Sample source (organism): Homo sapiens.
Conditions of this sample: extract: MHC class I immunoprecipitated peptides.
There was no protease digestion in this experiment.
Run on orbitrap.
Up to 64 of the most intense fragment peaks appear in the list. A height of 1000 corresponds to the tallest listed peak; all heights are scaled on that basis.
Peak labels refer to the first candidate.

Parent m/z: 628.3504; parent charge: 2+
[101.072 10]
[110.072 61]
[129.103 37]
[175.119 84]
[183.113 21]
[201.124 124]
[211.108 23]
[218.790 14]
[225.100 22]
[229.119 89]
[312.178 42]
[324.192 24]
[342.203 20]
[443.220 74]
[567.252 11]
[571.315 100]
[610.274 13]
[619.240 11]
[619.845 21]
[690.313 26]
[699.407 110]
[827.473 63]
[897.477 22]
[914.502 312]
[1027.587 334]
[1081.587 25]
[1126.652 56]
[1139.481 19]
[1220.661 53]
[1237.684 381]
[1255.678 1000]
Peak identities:
  175.119 y1 +R
  312.178 y2 +H
  443.220 y3 +M
  571.315 y4 +K
  699.407 y5 +K
  827.473 y6 +Q
  914.502 y7 +S
  1027.587 y8 +L
  1126.652 y9 +V
  229.119 b2 +EV
  342.203 b3 +L
  1081.587 b9
  897.477 y7-NH3
  211.108 b2-H2O
  324.192 b3-H2O
  201.124 a2
  619.845 precursor-NH3++
  101.072 Q immonium
  110.072 H immonium
Best hit: EVLSQKKMHR - 0.99
Modifications: none
Chemical formula: C53H94N18O15S
Calculated mass: 1254.6867 Da
Precursor error: -0.3 ppm
Bond coverage: 9 of 9
From protein: Filamin-A (FLNA, P21333)
Protein's organism: Homo sapiens
Neutral mass: 1254.686 Da
Residues the ladder does not order: none